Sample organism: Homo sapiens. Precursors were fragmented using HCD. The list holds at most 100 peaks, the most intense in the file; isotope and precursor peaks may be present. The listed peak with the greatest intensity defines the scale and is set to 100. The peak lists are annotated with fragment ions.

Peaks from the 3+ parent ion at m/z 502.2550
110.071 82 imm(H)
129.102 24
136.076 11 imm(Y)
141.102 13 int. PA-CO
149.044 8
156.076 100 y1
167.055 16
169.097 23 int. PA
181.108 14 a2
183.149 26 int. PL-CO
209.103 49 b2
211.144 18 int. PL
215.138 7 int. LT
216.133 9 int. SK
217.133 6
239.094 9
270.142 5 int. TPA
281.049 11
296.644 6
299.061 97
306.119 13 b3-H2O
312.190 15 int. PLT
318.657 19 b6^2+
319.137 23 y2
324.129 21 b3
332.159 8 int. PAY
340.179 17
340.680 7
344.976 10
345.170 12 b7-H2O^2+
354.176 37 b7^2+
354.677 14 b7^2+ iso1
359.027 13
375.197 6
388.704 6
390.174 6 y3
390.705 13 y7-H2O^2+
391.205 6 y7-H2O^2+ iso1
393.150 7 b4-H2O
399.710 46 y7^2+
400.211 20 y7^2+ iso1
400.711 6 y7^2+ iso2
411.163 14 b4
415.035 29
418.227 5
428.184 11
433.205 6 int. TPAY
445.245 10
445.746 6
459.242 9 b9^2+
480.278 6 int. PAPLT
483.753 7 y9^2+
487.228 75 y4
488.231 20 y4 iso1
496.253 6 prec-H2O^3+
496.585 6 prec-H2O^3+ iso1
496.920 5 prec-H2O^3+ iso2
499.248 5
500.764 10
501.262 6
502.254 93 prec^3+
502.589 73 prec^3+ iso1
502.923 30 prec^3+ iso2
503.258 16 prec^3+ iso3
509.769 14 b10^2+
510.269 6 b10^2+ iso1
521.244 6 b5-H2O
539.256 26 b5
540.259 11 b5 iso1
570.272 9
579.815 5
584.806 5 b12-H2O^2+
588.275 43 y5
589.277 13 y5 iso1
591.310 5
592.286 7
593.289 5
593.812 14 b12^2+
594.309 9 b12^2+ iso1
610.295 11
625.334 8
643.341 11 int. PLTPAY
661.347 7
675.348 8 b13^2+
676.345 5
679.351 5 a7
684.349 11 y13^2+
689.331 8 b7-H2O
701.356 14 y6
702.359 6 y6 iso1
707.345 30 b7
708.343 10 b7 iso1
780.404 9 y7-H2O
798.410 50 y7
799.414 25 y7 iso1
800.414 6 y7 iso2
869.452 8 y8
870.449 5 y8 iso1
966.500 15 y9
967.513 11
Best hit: HADSKPAPLTPAYH (confidence 0.99)
Chemical formula: C68H101N19O20 | Backbone bonds with an ion: 13 of 13 | From protein: Rho guanine nucleotide exchange factor 7 (ARHGEF7, Q14155) | Precursor neutral mass: 1503.743 Da